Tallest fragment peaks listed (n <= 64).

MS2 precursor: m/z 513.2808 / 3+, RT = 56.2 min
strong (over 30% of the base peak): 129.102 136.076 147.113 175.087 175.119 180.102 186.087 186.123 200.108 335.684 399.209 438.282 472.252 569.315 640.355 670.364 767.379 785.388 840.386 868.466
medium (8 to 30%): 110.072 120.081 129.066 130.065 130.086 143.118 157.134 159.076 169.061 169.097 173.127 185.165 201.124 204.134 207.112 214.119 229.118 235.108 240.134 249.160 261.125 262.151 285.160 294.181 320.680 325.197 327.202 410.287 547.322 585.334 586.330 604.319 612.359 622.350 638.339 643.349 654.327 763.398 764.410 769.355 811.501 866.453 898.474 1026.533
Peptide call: RPAIW(ox)IDTGIHSR
Confidence: 0.90
Error: +2.9 ppm; From protein: Carboxypeptidase A1 (CPA1, P15085); Protein positions: 169-181; Protein's organism: Homo sapiens; Observed mass: 1536.821 Da; Residues whose order the peaks leave open: R1-A3
Peak identities: 175.119 (y(1)), 262.151 (y(2)), 399.209 (y(3)), 200.108 (y(3) 2+), 569.315 (y(5)), 285.160 (y(5) 2+), 670.364 (y(6)), 335.684 (y(6) 2+), 785.388 (y(7)), 898.474 (y(8)), 325.197 (b(3)), 438.282 (b(4)), 640.355 (b(5)), 320.680 (b(5) 2+), 868.466 (b(7)), 1026.533 (b(9)), 767.379 (y(7)-H2O), 622.350 (b(5)-H2O), 410.287 (a(4)), 612.359 (a(5)), 159.076 (int TG), 169.097 (int PA), 201.124 (int ID-CO), 229.118 (int ID), 110.072 (imm(H))

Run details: For digestion, trypsin was used.